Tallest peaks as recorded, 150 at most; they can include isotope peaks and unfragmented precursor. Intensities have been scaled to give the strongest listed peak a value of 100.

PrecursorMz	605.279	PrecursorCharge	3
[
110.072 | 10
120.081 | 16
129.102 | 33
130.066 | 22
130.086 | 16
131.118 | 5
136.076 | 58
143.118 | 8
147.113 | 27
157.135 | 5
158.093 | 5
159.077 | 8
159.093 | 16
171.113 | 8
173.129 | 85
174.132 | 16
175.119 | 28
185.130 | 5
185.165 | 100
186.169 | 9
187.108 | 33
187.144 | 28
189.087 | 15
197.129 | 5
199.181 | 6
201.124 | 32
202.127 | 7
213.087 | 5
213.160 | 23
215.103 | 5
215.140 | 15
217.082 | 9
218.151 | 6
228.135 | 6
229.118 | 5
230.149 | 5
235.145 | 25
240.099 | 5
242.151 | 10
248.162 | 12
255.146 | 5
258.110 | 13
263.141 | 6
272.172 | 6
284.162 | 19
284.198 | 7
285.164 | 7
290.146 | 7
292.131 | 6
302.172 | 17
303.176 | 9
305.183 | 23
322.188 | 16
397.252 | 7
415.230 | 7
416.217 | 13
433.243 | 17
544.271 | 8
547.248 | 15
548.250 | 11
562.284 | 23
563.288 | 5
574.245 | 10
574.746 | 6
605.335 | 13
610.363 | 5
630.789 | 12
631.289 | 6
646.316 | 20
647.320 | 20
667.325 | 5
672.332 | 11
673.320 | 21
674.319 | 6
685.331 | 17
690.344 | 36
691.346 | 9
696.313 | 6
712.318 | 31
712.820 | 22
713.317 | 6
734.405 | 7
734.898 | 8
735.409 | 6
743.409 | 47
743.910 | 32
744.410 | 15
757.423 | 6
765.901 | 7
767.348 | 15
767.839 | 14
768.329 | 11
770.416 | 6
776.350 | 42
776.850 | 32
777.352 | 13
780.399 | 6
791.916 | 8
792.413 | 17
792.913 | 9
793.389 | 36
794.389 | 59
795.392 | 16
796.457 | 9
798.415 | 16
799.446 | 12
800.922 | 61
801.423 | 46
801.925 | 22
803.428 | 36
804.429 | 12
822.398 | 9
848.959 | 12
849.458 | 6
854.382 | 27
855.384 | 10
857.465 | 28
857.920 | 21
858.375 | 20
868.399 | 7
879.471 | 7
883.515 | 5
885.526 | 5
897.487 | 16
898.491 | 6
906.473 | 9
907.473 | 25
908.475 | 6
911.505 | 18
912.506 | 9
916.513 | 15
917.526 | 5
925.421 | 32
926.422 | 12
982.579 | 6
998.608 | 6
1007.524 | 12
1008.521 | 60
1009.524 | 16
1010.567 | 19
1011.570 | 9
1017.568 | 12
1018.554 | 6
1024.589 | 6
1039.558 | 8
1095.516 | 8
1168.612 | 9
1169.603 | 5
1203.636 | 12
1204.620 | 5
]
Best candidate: VYQYLAADC(cam)TSTFPR and a sodium ion in place of a proton (+21.982 Da), position not fixed by the fragments, uncertain
Observed mass: 1812.815 Da
Peak annotations: 175.12 (y1), 272.17 (y2), 868.40 (y7), 574.25 (y10^2+), 630.79 (y11^2+), 712.32 (y12^2+), 776.35 (y13^2+), 263.14 (b2), 158.09 (y1-NH3), 255.15 (y2-NH3), 767.35 (y13-H2O^2+), 767.84 (y13-NH3^2+), 235.15 (a2), 120.08 (immonium F), 136.08 (immonium Y), 574.75 (y10^2+ isotope), 631.29 (y11^2+ isotope), 712.82 (y12^2+ isotope), 713.32 (y12^2+ 2nd isotope), 776.85 (y13^2+ isotope), 777.35 (y13^2+ 2nd isotope)

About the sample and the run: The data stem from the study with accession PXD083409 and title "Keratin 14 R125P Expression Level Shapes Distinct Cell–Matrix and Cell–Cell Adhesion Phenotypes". Species: Homo sapiens. Recorded for this sample: material: integrin adhesion complexes from keratinocytes; time: 72 h culture; extract: DTBP-crosslinked integrin adhesion complex isolation, in-gel trypsin digestion. The protease used was trypsin. The peptides were measured on Q Exactive HF.